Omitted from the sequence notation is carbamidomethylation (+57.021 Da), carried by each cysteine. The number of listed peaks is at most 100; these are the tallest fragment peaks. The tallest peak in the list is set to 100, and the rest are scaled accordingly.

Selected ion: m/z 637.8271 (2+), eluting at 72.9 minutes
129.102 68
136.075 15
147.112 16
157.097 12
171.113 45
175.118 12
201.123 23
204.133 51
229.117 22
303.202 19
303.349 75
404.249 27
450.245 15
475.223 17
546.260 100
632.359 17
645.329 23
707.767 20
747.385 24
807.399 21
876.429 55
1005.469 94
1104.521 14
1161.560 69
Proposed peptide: IGVEEDDITVGK 0.99
Mass error: -0.4 ppm; Cleavages seen: 10 of 11; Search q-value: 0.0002; From protein: PfaP (NAMH_0290, B9L7V5); Position in protein: 171-182; Observed mass: 1273.640 Da
Fragment matches:
y9 1005.469
y11 1161.560
y1-H2O 129.102
y8 876.429
y2 204.133
b2 171.113
y4 404.249
y7 747.385
int(TV) 201.123
int(VE) 229.117
y3 303.202
y6 632.359
y1 147.112
int(GV) 157.097

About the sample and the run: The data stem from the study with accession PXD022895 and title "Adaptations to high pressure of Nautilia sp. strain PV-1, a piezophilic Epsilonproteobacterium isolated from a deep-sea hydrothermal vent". The sample originates from Nautilia sp. PV-1. The sample: strain: PV-1; material: cells; genome: NZ_CP026530. The proteins were cleaved with trypsin. The experiment used Q Exactive HF as its mass spectrometer.